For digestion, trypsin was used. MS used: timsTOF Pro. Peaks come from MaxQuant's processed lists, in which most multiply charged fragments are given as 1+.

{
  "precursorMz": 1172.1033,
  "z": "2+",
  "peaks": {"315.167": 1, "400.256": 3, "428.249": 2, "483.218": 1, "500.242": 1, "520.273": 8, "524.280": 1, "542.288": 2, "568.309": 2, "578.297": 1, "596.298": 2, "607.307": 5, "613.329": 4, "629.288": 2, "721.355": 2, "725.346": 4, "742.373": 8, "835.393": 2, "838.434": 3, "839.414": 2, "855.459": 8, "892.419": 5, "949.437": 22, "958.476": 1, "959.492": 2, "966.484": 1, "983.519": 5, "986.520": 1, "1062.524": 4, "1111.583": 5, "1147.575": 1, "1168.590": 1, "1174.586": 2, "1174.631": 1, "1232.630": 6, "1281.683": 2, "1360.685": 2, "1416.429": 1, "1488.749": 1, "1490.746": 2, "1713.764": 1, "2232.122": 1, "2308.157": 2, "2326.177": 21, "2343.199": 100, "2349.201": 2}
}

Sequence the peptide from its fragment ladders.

A neutral mass of 2342.192 Da follows from the precursor at m/z 1172.1033 with charge 2+.

The y ions, taken from the C-terminus, build up from water plus a proton (19.018):
y? 520.273: +501.255 = an unresolved gap
y? 607.307: +87.034 = S
y? 721.355: +114.048 = N
y? 835.393: +114.038 = N
y? 892.419: +57.026 = G
y? 949.437: +57.018 = G
y? 1062.524: +113.087 = L/I
y? 1232.630: +170.106 = maybe A + V, or G + L/I; order not shown
y? 1360.685: +128.055 = Q
y? 1488.749: +128.064 = Q
Going from the last y ion to the whole peptide (MH+): 854.45 = an unresolved gap

The b-ion series, read from the N-terminus, with a start of 1.007 (one proton):
b? 315.167: +314.160 = maybe K + W; order not shown
b? 428.249: +113.082 = L/I
b? 542.288: +114.039 = N
b? 613.329: +71.041 = A
b? 742.373: +129.044 = E
b? 855.459: +113.086 = L/I
b? 983.519: +128.060 = Q
b? 1111.583: +128.064 = Q
b? 1168.590: +57.007 = G
b? 1281.683: +113.093 = L/I

What the steps support is [314.160]LNAELQQGLLGGNNS[501.255]; they leave the rest open. Read L as L or I.

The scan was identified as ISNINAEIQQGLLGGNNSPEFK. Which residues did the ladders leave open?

314.160 Da is ISN, whose residues add up to 314.159.
501.255 Da is PEFK, whose residues add up to 501.259.
Total: 2342.187 Da calculated, 2342.192 Da from the precursor.

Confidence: secure, 99%
Fragment annotation: {"b3": 315.17, "a4": 400.26, "b4": 428.25, "y4": 520.27, "b5-H2O": 524.28, "b5": 542.29, "b6-NH3": 596.30, "y5": 607.31, "b6": 613.33, "y6": 721.36, "b7-NH3": 725.35, "b7": 742.37, "y7": 835.39, "b8-NH3": 838.43, "b8": 855.46, "y8": 892.42, "y9": 949.44, "y18²⁺": 958.48, "b9-NH3": 966.48, "b9": 983.52, "y10": 1062.52, "b10": 1111.58, "b11": 1168.59, "y12": 1232.63, "b12": 1281.68, "y13": 1360.69, "y14": 1488.75, "precursor": 2343.20}